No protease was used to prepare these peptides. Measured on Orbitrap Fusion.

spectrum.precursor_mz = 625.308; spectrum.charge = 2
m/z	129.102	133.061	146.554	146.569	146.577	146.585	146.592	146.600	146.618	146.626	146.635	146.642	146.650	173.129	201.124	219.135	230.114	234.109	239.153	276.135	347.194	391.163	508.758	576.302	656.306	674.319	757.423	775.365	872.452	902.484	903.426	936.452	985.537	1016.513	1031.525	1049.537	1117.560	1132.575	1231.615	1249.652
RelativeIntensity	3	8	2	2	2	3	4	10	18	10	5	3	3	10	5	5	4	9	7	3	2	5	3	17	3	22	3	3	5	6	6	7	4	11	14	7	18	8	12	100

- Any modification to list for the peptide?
  The answer is no.

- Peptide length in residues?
  11 residues.

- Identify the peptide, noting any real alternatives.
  {"FQDPSVTQLTN": "very high"}

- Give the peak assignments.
  * 674.319 = b6
* 1117.560 = b10
* 576.302 = y5
* 1016.513 = b9
* 234.109 = y2
* 133.061 = y1
* 903.426 = b8
* 391.163 = b3
* 775.365 = b7
* 656.306 = b6-H2O
* 276.135 = b2
* 347.194 = y3
Likely also present: SLIDM[Oxidation]RGIETV [z=2] - b2 201.124, y2 219.135, b8 902.484, y8 936.452, b9 1031.525, y9 1049.537, b10 1132.575